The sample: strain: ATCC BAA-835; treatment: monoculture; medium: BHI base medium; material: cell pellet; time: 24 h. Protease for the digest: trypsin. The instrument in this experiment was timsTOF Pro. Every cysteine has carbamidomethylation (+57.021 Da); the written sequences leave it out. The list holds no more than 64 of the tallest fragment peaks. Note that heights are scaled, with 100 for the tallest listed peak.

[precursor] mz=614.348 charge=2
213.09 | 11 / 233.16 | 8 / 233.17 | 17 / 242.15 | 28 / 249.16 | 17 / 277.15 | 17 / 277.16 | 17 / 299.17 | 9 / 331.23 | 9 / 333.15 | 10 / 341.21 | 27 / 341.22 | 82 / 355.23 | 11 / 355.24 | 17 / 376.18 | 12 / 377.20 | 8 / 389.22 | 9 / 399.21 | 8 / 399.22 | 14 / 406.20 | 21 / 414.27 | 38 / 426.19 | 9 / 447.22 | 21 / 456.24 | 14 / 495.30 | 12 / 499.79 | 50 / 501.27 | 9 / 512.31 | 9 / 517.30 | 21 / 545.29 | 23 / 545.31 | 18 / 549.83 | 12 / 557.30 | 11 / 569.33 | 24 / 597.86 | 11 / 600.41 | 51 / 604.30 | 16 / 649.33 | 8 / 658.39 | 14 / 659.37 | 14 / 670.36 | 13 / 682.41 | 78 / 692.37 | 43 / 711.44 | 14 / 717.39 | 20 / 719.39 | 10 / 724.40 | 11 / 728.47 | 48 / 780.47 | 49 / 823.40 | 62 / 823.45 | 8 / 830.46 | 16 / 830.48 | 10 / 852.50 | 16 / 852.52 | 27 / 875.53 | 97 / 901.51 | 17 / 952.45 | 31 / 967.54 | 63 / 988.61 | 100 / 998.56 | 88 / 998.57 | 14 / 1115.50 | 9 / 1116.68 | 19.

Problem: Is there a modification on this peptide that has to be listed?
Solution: No.

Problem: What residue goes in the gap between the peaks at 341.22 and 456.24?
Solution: With a residue mass of 115.03, aspartate (D) matches the gap of 115.02.

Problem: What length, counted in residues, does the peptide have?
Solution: 11 residues in total.

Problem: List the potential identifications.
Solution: LFDAVLLDPPK
Chance of being right: 99%

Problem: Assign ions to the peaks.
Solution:
a2	233.17
y3	341.22
b3	376.18
internal DAVL	399.22
b4	447.22
y4	456.24
y5	569.33
b6	659.37
y6	682.41
y8	852.52
y9	967.54
Another precursor seems to contribute: IDPALIAEAWK, charge 2, m/z 613.84; its peaks: y5 604.30, y6 717.39, b8 823.45, y8 901.51, y9 998.56